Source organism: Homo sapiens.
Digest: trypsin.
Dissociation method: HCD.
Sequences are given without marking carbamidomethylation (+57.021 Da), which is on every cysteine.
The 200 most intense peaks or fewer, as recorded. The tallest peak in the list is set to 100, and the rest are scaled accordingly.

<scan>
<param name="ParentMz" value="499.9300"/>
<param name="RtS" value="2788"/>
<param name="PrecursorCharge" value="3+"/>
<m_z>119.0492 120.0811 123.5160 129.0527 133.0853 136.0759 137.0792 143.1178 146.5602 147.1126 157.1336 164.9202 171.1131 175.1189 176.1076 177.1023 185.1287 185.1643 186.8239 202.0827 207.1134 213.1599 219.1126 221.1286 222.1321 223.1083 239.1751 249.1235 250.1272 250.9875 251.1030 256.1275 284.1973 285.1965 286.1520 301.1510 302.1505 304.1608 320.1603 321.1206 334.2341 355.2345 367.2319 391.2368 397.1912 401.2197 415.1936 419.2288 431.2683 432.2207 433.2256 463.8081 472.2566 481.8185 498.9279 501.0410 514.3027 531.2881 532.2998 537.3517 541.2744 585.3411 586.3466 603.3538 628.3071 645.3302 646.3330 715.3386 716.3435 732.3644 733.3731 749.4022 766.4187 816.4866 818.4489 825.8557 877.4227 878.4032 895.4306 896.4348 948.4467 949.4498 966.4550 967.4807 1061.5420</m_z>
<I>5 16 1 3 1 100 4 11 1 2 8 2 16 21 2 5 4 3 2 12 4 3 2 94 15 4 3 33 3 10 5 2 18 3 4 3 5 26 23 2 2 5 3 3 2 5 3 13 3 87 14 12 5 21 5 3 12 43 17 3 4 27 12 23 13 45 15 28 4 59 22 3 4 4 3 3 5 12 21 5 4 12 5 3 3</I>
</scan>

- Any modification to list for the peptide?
  None to report.

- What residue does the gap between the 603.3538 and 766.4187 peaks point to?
  The two peaks differ by 163.0649; this matches tyrosine (Y), residue mass 163.0633.

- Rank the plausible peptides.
  TFAVLAYSNVQER (high, 99%)

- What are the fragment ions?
  imm. F 120.0811; imm. Y 136.0759; imm. Y M+1 137.0792; internal AV-28 143.1178; internal LA-28 157.1336; internal AV 171.1131; y1 175.1189; internal LA 185.1287; internal VL-28 185.1643; internal SN 202.0827; internal VL 213.1599; internal FA 219.1126; a2 221.1286; a2 M+1 222.1321; internal YS-28 223.1083; b2 249.1235; b2 M+1 250.1272; internal YS 251.1030; internal AVL 284.1973; y2-18 286.1520; internal SNV 301.1510; b3-18 302.1505; y2 304.1608; b3 320.1603; internal AVLA 355.2345; a4 391.2368; b4-18 401.2197; y3-17 415.1936; b4 419.2288; internal FAVL 431.2683; y3 432.2207; y3 M+1 433.2256; b5-18 514.3027; y4 531.2881; b6-18 585.3411; b6-18 M+1 586.3466; b6 603.3538; y5-17 628.3071; y5 645.3302; y5 M+1 646.3330; y6-17 715.3386; y6-17 M+1 716.3435; y6 732.3644; y6 M+1 733.3731; b7 766.4187; y7-18 877.4227; y7-17 878.4032; y7 895.4306; y7 M+1 896.4348; y8-18 948.4467; y8 966.4550; b9 967.4807; y9-18 1061.5420

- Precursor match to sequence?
  Theory gives m/z 499.9281; the error is then +3.9 ppm.

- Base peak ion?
  mz=136.0759; ion=imm. Y; description=the immonium ion of tyrosine